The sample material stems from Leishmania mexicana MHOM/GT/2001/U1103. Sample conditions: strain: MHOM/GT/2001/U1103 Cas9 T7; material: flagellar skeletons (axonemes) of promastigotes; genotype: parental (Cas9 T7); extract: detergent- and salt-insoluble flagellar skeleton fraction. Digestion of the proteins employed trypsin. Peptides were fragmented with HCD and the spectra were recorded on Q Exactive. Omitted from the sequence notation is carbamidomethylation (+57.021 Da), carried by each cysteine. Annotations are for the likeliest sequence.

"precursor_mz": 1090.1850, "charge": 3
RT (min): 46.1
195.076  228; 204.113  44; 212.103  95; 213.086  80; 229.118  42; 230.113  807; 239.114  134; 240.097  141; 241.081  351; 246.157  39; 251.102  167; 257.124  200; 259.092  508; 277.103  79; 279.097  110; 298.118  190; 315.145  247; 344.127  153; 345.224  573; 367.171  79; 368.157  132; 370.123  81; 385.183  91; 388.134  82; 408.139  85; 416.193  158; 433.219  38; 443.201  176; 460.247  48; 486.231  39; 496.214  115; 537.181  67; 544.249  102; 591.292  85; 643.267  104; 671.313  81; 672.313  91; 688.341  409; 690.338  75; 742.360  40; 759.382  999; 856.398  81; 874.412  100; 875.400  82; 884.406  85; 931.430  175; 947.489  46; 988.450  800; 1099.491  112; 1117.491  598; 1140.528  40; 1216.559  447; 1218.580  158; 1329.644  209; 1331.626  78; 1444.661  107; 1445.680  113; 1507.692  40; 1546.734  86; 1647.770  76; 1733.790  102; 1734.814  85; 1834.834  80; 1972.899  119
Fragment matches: 212.103 is b2-H2O | 213.086 is b2-NH3 | 229.118 is int DI | 230.113 is b2 | 239.114 is int HT | 246.157 is y2 | 257.124 is int QQ | 315.145 is int QW | 344.127 is int PMD | 345.224 is y3 | 367.171 is int QHT | 385.183 is int QQQ | 416.193 is b3 | 443.201 is int QWQ | 460.247 is y4 | 544.249 is b4 | 591.292 is y5 | 671.313 is y6-NH3 | 672.313 is b5 | 688.341 is y6 | 742.360 is y7-NH3 | 759.382 is y7 | 856.398 is y8-H2O | 874.412 is y8 | 931.430 is y9 | 988.450 is y10 | 1099.491 is y11-H2O | 1117.491 is y11 | 1216.559 is y12 | 1329.644 is y13 | 1444.661 is y14 | 1733.790 is y17 | 1834.834 is y18
Rank 1: TQWQQQQQLQHTSTTDIVEGGDAPMDVAR - 99%
Mods: none
Precursor mass error: +3.6 ppm
Share of listed intensity explained: 67%
Cleavages seen: 19 of 28
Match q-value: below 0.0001
Protein match: Uncharacterized protein (LMXM_29_2560, E9B126)
Residues: 638-666
Species: Leishmania mexicana
Measured neutral mass: 3267.533 Da
Order not fixed by the main ion series: T1-Q2, Q6-H11, S13-T15, A28-R29